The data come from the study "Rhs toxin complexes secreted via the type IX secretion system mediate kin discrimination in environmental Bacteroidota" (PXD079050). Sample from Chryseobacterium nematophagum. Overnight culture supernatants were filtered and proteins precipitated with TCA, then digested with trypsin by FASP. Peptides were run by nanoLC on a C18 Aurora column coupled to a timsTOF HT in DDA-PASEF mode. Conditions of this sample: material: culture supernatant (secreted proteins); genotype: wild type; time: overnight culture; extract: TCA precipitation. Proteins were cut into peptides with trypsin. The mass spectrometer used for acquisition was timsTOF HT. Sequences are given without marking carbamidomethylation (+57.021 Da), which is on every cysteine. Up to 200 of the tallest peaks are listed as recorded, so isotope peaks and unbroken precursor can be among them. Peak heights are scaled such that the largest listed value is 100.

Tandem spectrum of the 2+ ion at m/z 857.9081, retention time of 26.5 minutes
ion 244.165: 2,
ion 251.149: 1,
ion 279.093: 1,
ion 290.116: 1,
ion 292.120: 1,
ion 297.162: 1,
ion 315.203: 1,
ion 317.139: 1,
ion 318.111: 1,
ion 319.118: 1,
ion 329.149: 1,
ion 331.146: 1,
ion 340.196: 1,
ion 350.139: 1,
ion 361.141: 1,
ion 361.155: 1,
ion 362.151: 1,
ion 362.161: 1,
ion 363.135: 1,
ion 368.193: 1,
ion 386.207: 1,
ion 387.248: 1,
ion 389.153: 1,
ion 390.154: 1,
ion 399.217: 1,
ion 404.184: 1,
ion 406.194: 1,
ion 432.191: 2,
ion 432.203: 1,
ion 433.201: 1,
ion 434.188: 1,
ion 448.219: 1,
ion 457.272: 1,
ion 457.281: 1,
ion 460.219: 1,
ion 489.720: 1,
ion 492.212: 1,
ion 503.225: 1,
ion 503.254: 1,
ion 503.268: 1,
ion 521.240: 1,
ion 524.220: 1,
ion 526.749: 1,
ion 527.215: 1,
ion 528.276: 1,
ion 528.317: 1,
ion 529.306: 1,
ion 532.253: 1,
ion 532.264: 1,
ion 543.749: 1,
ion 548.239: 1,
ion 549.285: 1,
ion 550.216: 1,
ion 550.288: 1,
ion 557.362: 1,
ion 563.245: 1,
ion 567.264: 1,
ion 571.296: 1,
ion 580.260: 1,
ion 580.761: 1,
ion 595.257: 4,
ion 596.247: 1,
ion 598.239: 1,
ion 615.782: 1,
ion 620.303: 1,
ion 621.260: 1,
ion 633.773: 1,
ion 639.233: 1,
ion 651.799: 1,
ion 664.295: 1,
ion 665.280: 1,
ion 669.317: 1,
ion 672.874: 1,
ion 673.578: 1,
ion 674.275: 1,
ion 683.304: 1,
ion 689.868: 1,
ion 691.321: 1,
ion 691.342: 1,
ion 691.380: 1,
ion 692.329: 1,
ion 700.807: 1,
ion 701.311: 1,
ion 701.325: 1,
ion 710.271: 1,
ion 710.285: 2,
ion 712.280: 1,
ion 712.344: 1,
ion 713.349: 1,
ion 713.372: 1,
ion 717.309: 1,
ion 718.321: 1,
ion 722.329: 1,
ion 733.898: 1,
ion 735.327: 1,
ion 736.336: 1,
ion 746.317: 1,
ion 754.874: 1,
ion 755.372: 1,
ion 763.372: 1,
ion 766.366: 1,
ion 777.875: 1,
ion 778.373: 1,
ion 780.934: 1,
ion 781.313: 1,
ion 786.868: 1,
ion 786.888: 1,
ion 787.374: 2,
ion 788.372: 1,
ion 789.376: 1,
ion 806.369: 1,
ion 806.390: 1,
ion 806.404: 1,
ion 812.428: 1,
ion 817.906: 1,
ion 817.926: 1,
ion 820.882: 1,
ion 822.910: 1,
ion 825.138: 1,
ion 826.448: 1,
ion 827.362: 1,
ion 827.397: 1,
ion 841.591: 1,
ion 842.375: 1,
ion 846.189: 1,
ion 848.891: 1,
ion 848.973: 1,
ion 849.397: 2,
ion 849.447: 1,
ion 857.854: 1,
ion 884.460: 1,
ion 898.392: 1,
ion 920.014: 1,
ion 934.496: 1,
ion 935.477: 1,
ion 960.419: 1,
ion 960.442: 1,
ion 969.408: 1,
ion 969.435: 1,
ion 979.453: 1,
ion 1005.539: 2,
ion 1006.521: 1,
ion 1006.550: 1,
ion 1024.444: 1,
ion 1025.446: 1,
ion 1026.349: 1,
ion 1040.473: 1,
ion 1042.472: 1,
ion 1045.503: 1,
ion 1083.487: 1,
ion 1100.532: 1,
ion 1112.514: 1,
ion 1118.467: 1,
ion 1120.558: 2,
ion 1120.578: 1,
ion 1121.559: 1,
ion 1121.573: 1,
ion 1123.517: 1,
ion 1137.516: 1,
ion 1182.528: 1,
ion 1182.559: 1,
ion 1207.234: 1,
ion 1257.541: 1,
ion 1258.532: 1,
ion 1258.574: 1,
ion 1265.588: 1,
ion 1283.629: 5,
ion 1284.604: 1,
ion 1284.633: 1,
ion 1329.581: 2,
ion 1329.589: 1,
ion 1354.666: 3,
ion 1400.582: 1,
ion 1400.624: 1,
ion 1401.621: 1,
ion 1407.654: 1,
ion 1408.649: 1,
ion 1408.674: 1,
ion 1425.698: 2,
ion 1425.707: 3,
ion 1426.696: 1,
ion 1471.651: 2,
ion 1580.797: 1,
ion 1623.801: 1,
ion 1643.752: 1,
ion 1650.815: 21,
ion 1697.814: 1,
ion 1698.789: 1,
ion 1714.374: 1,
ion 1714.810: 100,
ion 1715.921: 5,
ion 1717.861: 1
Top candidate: AAM[Oxidation]AAYDAKN[Deamidated]YAAAAPK, 98%
PTMs: oxidation on M3 and deamidation on N10
Elemental formula: C75H115N19O25S
Theoretical neutral mass: 1713.8032 Da
Intensity explained: 62%
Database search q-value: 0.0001
Neutral mass: 1713.802 Da
Peak labels: [(244.165, "y2"), (290.116, "b3"), (315.203, "y3"), (361.155, "b4"), (362.161, "b4 13C"), (368.193, "b5-64"), (432.191, "b5"), (457.281, "y5"), (503.268, "y10^2+"), (528.317, "y6"), (567.264, "a6"), (595.257, "b6"), (621.260, "b12-17^2+"), (669.317, "y13-17^2+"), (691.380, "y7"), (700.807, "b14^2+"), (710.285, "b7"), (713.349, "y14^2+"), (736.336, "b15^2+"), (754.874, "y15-64^2+"), (777.875, "y15-18^2+"), (778.373, "y15-18^2+ 13C"), (781.313, "b8"), (786.868, "y15^2+"), (806.404, "y8"), (849.397, "precursor-17^2+"), (934.496, "y9"), (960.442, "b10-64"), (1005.539, "y10"), (1006.550, "y10 13C"), (1024.444, "b10"), (1025.446, "b10 13C"), (1120.558, "y11"), (1121.559, "y11 13C"), (1265.588, "b13-64"), (1283.629, "y12"), (1284.633, "y12 13C"), (1329.581, "b13"), (1354.666, "y13"), (1400.624, "b14"), (1401.621, "b14 13C"), (1407.654, "b15-64"), (1408.649, "b15-64 13C"), (1425.698, "y14"), (1426.696, "y14 13C"), (1471.651, "b15"), (1643.752, "y16"), (1714.810, "precursor")]